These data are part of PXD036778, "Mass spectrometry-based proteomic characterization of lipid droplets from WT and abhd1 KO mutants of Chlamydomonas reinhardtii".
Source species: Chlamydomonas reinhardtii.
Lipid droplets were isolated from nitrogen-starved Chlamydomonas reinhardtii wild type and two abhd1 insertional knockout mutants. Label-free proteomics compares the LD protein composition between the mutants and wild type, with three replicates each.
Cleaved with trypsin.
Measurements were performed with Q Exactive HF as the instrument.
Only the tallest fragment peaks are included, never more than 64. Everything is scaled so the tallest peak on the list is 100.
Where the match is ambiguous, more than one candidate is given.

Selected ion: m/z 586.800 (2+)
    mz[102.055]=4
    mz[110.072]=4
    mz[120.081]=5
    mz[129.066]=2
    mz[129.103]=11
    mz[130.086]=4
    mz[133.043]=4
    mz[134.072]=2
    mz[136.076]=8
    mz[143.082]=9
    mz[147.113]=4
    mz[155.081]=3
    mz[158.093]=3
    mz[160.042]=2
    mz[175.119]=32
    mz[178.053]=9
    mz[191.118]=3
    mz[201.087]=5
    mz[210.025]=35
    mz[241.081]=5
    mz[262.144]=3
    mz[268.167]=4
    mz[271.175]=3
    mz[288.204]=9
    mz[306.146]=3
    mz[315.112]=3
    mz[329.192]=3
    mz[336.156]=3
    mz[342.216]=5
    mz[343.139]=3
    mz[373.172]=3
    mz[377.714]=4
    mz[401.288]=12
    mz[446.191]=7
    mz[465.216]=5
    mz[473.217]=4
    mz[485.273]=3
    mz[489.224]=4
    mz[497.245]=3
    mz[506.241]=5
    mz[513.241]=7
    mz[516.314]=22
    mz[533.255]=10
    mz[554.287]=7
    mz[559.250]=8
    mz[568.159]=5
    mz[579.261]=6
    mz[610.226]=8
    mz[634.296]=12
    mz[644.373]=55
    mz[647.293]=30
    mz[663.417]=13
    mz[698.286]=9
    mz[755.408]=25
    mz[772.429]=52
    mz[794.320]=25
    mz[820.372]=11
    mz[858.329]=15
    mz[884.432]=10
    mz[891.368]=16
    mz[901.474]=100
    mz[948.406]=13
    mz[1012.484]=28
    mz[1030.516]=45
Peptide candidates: {"AAEEQQDIIR": "99%"}
Modified residues: none | Calculated mass: 1171.5833 Da | Share of listed intensity explained: 49% | Bonds covered: 8 of 9 | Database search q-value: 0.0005 | Protein match: Uncharacterized protein (CHLRE_02g092350v5, A8I9D0) | Organism: Chlamydomonas reinhardtii | Precursor neutral mass: 1171.585 Da
Assignments:
    mz[102.055]=4 <Imm-E>
    mz[110.072]=4 <?>
    mz[120.081]=5 <?>
    mz[129.066]=2 <?>
    mz[129.103]=11 <?>
    mz[130.086]=4 <?>
    mz[133.043]=4 <?>
    mz[134.072]=2 <?>
    mz[136.076]=8 <?>
    mz[143.082]=9 <b2>
    mz[147.113]=4 <?>
    mz[155.081]=3 <?>
    mz[158.093]=3 <y1-NH3>
    mz[160.042]=2 <?>
    mz[175.119]=32 <y1>
    mz[178.053]=9 <?>
    mz[191.118]=3 <?>
    mz[201.087]=5 <internal AE>
    mz[210.025]=35 <?>
    mz[241.081]=5 <?>
    mz[262.144]=3 <?>
    mz[268.167]=4 <?>
    mz[271.175]=3 <y2-NH3>
    mz[288.204]=9 <y2>
    mz[306.146]=3 <?>
    mz[315.112]=3 <?>
    mz[329.192]=3 <?>
    mz[336.156]=3 <?>
    mz[342.216]=5 <?>
    mz[343.139]=3 <?>
    mz[373.172]=3 <?>
    mz[377.714]=4 <y6-H2O++>
    mz[401.288]=12 <y3>
    mz[446.191]=7 <?>
    mz[465.216]=5 <?>
    mz[473.217]=4 <?>
    mz[485.273]=3 <?>
    mz[489.224]=4 <?>
    mz[497.245]=3 <?>
    mz[506.241]=5 <?>
    mz[513.241]=7 <?>
    mz[516.314]=22 <y4>
    mz[533.255]=10 <?>
    mz[554.287]=7 <?>
    mz[559.250]=8 <?>
    mz[568.159]=5 <?>
    mz[579.261]=6 <?>
    mz[610.226]=8 <?>
    mz[634.296]=12 <?>
    mz[644.373]=55 <y5>
    mz[647.293]=30 <?>
    mz[663.417]=13 <?>
    mz[698.286]=9 <?>
    mz[755.408]=25 <y6-NH3>
    mz[772.429]=52 <y6>
    mz[794.320]=25 <?>
    mz[820.372]=11 <?>
    mz[858.329]=15 <?>
    mz[884.432]=10 <?>
    mz[891.368]=16 <?>
    mz[901.474]=100 <y7>
    mz[948.406]=13 <?>
    mz[1012.484]=28 <?>
    mz[1030.516]=45 <y8>